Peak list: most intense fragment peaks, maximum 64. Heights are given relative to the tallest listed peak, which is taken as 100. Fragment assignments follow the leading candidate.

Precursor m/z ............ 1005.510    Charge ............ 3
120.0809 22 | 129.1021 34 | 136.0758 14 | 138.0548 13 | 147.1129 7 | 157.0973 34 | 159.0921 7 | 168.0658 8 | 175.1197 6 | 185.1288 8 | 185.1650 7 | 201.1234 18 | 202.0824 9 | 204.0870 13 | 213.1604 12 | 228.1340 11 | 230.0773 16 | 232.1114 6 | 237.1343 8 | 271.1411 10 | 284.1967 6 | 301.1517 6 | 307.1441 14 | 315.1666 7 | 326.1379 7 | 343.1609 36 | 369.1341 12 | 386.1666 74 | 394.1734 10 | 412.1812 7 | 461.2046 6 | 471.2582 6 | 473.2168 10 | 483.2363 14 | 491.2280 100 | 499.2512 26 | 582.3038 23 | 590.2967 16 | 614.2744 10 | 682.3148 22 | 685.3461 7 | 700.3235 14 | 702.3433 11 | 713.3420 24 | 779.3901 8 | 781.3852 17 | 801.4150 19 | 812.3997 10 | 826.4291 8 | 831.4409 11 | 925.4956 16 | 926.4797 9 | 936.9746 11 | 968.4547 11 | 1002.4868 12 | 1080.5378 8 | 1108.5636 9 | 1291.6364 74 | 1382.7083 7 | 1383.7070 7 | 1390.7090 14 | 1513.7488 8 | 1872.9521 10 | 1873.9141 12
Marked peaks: 147.1129 y1 +K, 307.1441 y2 +C[+57.0215], 394.1734 y3 +S, 491.2280 y4 +P, 590.2967 y5 +V, 831.4409 y7 +LQ, 1291.6364 y11, 1390.7090 y12 +V, 1872.9521 y16, 936.9746 y16++, 1002.4868 y17++ +M, 1108.5636 y19++ +LV, 157.0973 b1 +[+43.0058]-L, 271.1411 b2 +N, 386.1666 b3 +D, 499.2512 b4 +L, 700.3235 b6 +NS, 473.2168 y4-H2O, 682.3148 b6-H2O, 781.3852 b7-H2O, 129.1021 a1, 471.2582 a4, 185.1650 VL-CO internal, 202.0824 NS internal, 213.1604 VL internal, 228.1340 LN internal, 230.0773 ND internal, 237.1343 HV internal, 301.1517 NSV internal, 315.1666 LNS internal, 343.1609 NDL internal, 461.2046 PFTD internal, 483.2363 PTFH internal, 582.3038 PTFHV internal, 702.3433 PFTDLQ internal, 120.0809 Imm-F
Leading candidate: [+43.0058]-LNDLNSVLVMPTFHVPFTDLQVPSC[+57.0215]K (very likely, 90%)
Modified residues: carbamylation on the N-terminus and carbamidomethylation on C25 | Theoretical neutral mass: 3013.5042 Da | Intensity explained: 72% | Backbone bonds with an ion: 16 of 25 | Protein: Apolipoprotein B-100 (APOB, P04114) | Protein positions: 3737-3762 | Taxon: Homo sapiens | Order not fixed by the main ion series: N5-S6, L8-V9, P11-H14, P16-D19, L20-Q21

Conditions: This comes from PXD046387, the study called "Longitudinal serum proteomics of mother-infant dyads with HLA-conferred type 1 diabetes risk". Source species: Homo sapiens. Sample details: material: serum; clinical group: HLA-conferred type 1 diabetes risk; time: time of delivery. Digestion protease: trypsin. Instrument: Q Exactive HF (fragmentation by HCD).